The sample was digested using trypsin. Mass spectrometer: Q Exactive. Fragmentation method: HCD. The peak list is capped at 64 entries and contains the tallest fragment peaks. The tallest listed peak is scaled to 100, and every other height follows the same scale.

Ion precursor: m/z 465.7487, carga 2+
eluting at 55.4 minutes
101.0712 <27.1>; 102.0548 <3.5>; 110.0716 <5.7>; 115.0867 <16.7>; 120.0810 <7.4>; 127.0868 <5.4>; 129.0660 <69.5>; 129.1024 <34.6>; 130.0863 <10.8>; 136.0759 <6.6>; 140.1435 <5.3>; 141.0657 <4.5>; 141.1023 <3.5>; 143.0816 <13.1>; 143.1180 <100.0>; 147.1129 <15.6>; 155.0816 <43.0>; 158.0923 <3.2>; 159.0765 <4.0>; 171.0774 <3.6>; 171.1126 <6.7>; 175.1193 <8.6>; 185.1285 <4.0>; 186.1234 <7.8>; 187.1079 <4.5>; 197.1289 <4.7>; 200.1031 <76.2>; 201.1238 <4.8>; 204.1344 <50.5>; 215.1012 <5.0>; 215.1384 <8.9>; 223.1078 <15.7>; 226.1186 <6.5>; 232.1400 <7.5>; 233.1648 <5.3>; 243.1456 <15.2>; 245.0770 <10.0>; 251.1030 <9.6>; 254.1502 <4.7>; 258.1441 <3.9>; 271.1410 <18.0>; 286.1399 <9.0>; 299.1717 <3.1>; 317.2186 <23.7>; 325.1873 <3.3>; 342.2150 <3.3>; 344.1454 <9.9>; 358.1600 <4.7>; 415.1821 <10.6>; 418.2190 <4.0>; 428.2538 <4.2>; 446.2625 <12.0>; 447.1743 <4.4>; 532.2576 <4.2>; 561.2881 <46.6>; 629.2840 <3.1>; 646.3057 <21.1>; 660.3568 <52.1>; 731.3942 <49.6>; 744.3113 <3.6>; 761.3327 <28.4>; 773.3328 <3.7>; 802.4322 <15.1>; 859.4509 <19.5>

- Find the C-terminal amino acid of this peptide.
  K (lysine).

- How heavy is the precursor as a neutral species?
  929.483 Da; that is (m/z − 1.00728) times 2.

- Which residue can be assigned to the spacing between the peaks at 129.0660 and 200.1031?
  Observed difference: 71.0371. Matching residue: alanine (A). Residue mass: 71.0371.

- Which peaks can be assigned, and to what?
  y1 +K = 147.11; y2 +G = 204.13; y3 +L = 317.22; y4 +E = 446.26; y5 +D = 561.29; y6 +V = 660.36; y7 +A = 731.39; y8 +A = 802.43; y9 +G = 859.45; b2 +AG = 129.07; b3 +A = 200.10; b4 +A = 271.14; y1-H2O = 129.10; y1-NH3 = 130.09; y2-H2O = 186.12; y2-NH3 = 187.11; y4-H2O = 428.25; a2 = 101.07; a4 = 243.15; int(AA-CO) = 115.09; int(AA) = 143.08; int(AV-CO) = 143.12; int(AV) = 171.11; int(VD) = 215.10; int(DE) = 245.08; int(AVD) = 286.14; int(GAAV) = 299.17; int(VDE) = 344.15; int(DEL) = 358.16; int(AVDE) = 415.18; immonium E = 102.05

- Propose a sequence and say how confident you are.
  AGAAVDELGK [99%]

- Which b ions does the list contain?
  b2, b3 and b4.

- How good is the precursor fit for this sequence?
  Using the theoretical m/z of 465.7482, one obtains an error of +1.1 ppm.